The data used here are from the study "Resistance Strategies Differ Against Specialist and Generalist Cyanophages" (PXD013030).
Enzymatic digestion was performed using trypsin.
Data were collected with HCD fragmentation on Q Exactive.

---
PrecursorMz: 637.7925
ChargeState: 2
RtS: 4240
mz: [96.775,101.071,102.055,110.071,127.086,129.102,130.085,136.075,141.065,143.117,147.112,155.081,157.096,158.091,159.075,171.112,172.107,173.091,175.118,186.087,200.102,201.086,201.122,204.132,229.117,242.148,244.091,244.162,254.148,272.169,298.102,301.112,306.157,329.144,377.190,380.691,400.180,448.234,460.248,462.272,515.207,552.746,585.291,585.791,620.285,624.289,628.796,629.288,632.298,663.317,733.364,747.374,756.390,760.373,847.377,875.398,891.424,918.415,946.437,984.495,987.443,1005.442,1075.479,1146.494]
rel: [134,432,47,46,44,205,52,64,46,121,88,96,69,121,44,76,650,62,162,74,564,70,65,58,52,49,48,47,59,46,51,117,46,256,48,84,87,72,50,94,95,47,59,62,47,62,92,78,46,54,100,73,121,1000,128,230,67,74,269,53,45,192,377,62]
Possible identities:
  (cam)-AAEADPSQAAMR (0.70)
  none of these (0.30)
Measured neutral mass: 1273.570 Da
Ion assignments:
| m/z | ion |
|---|---|
| 760.373 | y7+ |
| 172.107 | a2+ |
| 200.102 | b2+ |
| 101.071 | a1+ |
| 1075.479 | y10+ |
| 946.437 | y9+ |
| 329.144 | b3+ |
| 875.398 | y8+ |
| 175.118 | y1+ |
| 158.091 | y1-NH3+ |
| 515.207 | b5+ |
| 400.180 | b4+ |
| 380.691 | y7++ |
| 448.234 | y4+ |
| 201.086 | int(AE) |
| 173.091 | int(AE-CO) |
| 663.317 | y6+ |
| 377.190 | y3+ |
| 102.055 | imm E |
| 306.157 | y2+ |